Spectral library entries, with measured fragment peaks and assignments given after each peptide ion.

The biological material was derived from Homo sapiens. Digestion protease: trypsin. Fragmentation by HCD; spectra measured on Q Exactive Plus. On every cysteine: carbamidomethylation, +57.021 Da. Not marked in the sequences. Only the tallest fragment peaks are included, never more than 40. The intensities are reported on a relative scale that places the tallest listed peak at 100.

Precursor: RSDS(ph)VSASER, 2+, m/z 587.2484
(112.087, 5) <R-17 immonium>
(115.087, 1)
(129.102, 2)
(157.108, 4) <y1-18>
(174.896, 1)
(175.119, 14) <y1>
(212.851, 1)
(214.849, 6)
(216.848, 2)
(244.141, 2) <b2>
(268.139, 3)
(292.833, 7)
(304.161, 1) <y2>
(310.842, 2)
(332.773, 1)
(334.770, 3)
(359.168, 7) <b3>
(428.189, 4) <b4-98>
(459.748, 2)
(468.754, 25)
(477.759, 4)
(480.759, 4)
(481.252, 16)
(489.765, 36)
(490.258, 7)
(498.772, 10)
(508.737, 1)
(517.745, 2)
(520.741, 2)
(529.254, 10)
(529.746, 17)
(538.260, 100) <parent-98^2+>
(547.266, 19)
(547.760, 3)
(549.264, 1) <y5>
(578.241, 3) <parent-18^2+>
(648.332, 2) <y6>
(717.352, 5) <y7-98>
(901.395, 4) <b9-98>
(919.404, 2) <y9-98>
Chance of being right: 99%